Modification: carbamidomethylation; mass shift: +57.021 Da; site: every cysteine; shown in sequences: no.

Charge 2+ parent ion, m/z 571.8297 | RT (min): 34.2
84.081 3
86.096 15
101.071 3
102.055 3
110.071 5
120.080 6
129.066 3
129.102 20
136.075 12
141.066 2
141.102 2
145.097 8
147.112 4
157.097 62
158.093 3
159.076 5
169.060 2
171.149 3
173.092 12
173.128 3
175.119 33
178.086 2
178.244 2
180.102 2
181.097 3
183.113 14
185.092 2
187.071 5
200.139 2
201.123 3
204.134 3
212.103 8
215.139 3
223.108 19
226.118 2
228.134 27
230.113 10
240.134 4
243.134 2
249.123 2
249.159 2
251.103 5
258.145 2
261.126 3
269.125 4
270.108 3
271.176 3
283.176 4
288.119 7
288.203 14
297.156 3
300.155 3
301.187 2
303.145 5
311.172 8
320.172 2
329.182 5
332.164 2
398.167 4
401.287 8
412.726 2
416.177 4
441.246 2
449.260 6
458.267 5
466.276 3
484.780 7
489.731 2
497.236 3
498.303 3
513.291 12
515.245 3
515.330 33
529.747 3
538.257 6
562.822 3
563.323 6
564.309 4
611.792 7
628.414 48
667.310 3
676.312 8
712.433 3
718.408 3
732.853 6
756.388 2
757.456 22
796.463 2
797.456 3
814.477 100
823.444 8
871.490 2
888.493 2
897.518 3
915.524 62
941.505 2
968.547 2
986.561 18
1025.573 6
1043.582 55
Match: VGATGEINIIR (firm)
Modifications: none; Precursor error: -0.6 ppm; Matched intensity: 76%; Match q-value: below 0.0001; Measured neutral mass: 1141.645 Da
What each peak is: 86.096: imm(L/I) | 101.071: internal GA-CO | 102.055: imm(E) | 129.066: internal GA | 129.102: a2+ | 141.066: internal TG-H2O | 145.097: internal AT-CO | 157.097: b2+ | 158.093: y1-NH3+ | 159.076: internal TG | 169.060: internal GE-H2O | 173.092: internal AT | 175.119: y1+ | 187.071: internal GE | 200.139: a3+ | 212.103: internal GAT-H2O | 215.139: internal EI-CO | 228.134: b3+ | 230.113: internal GAT | 243.134: internal EI | 270.108: internal TGE-H2O | 271.176: y2-NH3+ | 288.119: internal TGE | 288.203: y2+ | 300.155: internal GEI | 301.187: a4+ | 311.172: b4-H2O+ | 329.182: b4+ | 401.287: y3+ | 449.260: y8-H2O++ | 458.267: y8++ | 484.780: y9-H2O++ | 497.236: b6-H2O+ | 498.303: y4-NH3+ | 513.291: y10-H2O++ | 515.245: b6+ | 515.330: y4+ | 562.822: parent-H2O++ | 628.414: y5+ | 757.456: y6+ | 796.463: y7-H2O+ | 797.456: y7-NH3+ | 814.477: y7+ | 897.518: y8-H2O+ | 915.524: y8+ | 968.547: b10+ | 986.561: y9+ | 1025.573: y10-H2O+ | 1043.582: y10+

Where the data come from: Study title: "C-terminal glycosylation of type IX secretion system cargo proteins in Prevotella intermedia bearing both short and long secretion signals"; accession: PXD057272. Sample species: Prevotella intermedia ATCC 25611 = DSM 20706. The sample: strain: ATCC 25611; medium: brain-heart infusion and tryptic soy broth with hemin, vitamin K and cysteine; time: 24 h growth. The protease here was trypsin. Spectra were acquired on Orbitrap Fusion Lumos.